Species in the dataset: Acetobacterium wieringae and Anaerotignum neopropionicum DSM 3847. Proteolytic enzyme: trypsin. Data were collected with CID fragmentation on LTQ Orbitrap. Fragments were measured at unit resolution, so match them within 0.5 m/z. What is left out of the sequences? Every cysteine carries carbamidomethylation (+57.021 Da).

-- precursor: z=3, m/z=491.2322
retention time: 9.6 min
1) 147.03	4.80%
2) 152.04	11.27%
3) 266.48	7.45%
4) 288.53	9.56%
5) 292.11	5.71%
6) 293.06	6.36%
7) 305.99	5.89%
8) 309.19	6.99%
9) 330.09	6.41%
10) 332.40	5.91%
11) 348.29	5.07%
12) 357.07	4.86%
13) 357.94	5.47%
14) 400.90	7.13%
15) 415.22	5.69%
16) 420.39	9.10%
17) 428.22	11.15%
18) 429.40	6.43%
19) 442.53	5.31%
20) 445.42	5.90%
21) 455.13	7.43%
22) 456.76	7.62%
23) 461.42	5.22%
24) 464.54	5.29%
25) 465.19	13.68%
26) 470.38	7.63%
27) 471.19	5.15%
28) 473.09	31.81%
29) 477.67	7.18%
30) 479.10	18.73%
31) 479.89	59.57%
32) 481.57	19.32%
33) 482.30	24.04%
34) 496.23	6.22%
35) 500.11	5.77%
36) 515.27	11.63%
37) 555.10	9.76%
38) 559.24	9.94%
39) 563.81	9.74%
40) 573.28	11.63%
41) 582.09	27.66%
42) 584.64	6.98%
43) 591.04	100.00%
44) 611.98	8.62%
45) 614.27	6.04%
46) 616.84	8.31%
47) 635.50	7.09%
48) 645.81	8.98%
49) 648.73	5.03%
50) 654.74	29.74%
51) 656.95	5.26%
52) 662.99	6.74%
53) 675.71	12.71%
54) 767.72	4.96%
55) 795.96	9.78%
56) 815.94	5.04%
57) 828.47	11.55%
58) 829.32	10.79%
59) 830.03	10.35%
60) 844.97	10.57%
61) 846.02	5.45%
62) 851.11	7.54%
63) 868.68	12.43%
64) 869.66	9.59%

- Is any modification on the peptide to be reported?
  No reportable modification.

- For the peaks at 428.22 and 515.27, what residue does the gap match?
  A difference of 87.05 is observed; it matches serine (S), residue mass 87.03.

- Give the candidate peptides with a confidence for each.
    YKYEGTNTSGSHK - 98%

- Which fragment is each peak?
  147.03 y(1), 292.11 b(2), 428.22 y(4), 455.13 b(3), 479.10 b(8)++, 515.27 y(5), 591.04 y(11)++, 645.81 y(12)-H2O++

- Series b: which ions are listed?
  b2, b3 and b8.

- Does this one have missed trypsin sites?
  It contains 1, located after K2.

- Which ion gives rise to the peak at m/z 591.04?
  m/z 591.04 corresponds to y(11)++, i.e. the last 11 residues (YEGTNTSGSHK), charge 2+.

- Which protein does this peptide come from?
  tryptophan synthase (FXB42_14395, A0A5D0WHX1, Acetobacterium wieringae), residues 103 to 115 (other genes whose proteins hold it: 2).